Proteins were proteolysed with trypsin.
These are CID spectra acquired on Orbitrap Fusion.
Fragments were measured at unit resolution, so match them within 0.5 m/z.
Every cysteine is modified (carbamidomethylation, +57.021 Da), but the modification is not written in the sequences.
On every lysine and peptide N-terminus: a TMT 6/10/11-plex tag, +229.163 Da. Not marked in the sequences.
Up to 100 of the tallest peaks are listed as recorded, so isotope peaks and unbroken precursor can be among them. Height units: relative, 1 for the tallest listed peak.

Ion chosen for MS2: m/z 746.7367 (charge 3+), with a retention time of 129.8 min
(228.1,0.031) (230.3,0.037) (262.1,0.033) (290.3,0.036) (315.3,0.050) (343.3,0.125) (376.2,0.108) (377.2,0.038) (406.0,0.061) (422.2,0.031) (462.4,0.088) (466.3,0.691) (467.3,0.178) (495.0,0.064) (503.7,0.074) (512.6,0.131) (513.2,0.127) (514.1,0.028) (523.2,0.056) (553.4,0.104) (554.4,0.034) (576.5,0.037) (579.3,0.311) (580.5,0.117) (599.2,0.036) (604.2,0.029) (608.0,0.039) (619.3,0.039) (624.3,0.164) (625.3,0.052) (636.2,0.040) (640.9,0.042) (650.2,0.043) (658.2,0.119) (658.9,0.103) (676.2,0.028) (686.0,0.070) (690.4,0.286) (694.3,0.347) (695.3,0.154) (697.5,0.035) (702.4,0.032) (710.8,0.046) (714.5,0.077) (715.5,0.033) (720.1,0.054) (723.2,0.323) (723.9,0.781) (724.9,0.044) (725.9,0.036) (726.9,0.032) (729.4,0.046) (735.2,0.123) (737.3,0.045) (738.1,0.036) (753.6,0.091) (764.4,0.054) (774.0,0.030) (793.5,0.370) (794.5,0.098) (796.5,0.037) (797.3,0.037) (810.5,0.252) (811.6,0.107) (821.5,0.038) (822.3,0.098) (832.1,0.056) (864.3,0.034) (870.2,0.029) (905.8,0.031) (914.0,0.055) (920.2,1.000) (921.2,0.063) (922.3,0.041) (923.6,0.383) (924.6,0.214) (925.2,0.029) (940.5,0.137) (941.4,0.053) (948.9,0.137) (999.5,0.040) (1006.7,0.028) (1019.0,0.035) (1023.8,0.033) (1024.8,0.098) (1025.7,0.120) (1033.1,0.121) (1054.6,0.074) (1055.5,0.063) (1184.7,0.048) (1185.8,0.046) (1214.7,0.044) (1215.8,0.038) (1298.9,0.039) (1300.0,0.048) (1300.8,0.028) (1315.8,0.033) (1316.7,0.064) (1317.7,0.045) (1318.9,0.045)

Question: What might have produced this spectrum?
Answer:
1) IPLAEGITCNFVDLPGHR [almost certain]

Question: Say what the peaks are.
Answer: a1 315.3, b1 343.3, y4 466.3, y4+i 467.3, b3 553.4, b3+i 554.4, y5 579.3, y5+i 580.5, y10^2 608.0, b4 624.3, b4+i 625.3, y11^2 658.2, y6 694.3, y6+i 695.3, b11^2 723.9, b5 753.6, y7 793.5, y7+i 794.5, b6 810.5, b6+i 811.6, b7 923.6, b7+i 924.6, y8 940.5, y8+i 941.4, y17^2 948.9, b8-H2O 1006.7, b8 1024.8, y9 1054.6, b9 1184.7, b10 1298.9

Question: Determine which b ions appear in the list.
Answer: b1, b3, b4, b5, b6, b7, b8, b9, b10 and b11.